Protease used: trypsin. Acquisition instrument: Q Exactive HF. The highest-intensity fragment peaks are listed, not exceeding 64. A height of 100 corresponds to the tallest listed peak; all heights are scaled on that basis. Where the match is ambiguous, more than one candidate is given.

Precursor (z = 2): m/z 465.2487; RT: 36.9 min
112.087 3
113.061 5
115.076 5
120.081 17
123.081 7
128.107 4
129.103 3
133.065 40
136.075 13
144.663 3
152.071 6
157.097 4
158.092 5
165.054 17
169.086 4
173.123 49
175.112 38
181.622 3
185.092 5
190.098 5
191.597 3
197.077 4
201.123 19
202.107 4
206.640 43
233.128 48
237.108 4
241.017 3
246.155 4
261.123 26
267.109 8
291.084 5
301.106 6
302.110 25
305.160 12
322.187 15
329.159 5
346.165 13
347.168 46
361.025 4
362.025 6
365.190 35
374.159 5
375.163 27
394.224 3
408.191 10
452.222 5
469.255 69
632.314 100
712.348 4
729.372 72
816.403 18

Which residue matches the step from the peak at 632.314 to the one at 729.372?
Gap of 97.058 observed, consistent with residue mass 97.053 for proline (P).

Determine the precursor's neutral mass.
928.483 Da, calculated as (m/z − 1.00728) × 2.

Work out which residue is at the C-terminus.
R (arginine).

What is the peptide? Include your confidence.
ISPYFFR, 0.99

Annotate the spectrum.
- 322.187: y2
- 469.255: y3
- 632.314: y4
- 729.372: y5
- 365.190: y5²⁺
- 816.403: y6
- 201.123: b2
- 158.092: y1-NH3
- 305.160: y2-NH3
- 712.348: y5-NH3
- 157.097: internal-SP-CO
- 185.092: internal-SP
- 233.128: internal-PY-CO
- 261.123: internal-PY
- 408.191: internal-PYF
- 112.087: Imm-R-NH3
- 120.081: Imm-F
- 136.075: Imm-Y

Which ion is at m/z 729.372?
The identity of the m/z 729.372 peak is y5: the last 5 residues (PYFFR), charge 1+.